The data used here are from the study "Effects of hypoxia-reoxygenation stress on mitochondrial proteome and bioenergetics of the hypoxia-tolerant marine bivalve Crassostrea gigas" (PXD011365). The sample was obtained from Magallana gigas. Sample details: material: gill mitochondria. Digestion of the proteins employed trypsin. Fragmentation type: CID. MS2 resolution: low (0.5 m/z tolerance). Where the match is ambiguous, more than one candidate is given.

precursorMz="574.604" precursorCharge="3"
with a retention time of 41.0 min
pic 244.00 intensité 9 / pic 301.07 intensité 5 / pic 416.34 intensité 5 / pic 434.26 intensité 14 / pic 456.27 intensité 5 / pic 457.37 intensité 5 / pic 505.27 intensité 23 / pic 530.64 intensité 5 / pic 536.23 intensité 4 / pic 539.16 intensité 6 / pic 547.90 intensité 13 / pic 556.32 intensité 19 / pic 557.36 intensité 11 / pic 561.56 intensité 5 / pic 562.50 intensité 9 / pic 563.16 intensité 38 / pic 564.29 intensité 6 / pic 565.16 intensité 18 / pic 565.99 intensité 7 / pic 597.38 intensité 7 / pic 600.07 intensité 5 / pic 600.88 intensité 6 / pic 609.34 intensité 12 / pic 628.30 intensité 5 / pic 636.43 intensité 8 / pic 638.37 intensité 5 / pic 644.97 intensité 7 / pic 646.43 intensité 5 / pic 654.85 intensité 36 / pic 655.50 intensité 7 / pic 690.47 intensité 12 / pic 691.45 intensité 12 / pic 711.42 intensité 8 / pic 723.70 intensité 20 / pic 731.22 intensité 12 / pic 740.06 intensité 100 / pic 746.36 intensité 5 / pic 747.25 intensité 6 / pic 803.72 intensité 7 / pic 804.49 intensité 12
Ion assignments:
* 740.06 = y_13(2+)
* 654.85 = y_11(2+)
* 505.27 = y_4
* 434.26 = y_3
* 547.90 = y_9(2+)
* 609.34 = b_11(2+)
* 244.00 = b_2
* 636.43 = y_5
* 711.42 = y_12(2+) or b_7-H2O
* 597.38 = y_10(2+)
* 644.97 = b_12(2+)
* 301.07 = b_3
* 628.30 = b_6
Best hit: DQGLDVTKDNMAMQR (near certain)
PTMs: none | Monoisotopic mass: 1720.7873 Da | Observed mass: 1720.790 Da